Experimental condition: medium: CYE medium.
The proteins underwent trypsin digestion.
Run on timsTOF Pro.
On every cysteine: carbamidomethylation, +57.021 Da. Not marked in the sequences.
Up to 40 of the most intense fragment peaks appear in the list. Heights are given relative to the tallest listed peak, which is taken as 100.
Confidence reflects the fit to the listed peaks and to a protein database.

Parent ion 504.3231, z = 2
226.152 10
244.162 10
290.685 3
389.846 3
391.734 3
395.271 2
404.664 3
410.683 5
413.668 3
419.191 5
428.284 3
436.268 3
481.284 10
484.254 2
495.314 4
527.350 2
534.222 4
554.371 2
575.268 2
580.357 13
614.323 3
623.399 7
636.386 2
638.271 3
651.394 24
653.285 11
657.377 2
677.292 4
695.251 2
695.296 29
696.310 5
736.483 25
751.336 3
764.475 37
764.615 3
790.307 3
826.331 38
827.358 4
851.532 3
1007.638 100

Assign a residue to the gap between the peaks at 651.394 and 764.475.
The peaks are 113.081 apart, matching leucine or isoleucine (L/I) with residue mass 113.084.

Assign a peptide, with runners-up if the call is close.
#1 RNPLVALPK (high)

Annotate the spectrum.
226.152: y2-H2O | 244.162: y2 | 290.685: b5++ | 428.284: y4 | 481.284: b4 | 495.314: parent-H2O++ | 527.350: y5 | 580.357: b5 | 623.399: a6 | 651.394: b6 | 736.483: a7 | 764.475: b7 | 851.532: y8 | 1007.638: parent

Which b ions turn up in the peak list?
b4, b5, b6 and b7.

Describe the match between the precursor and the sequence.
Error +2.9 ppm vs. calculated m/z 504.3217.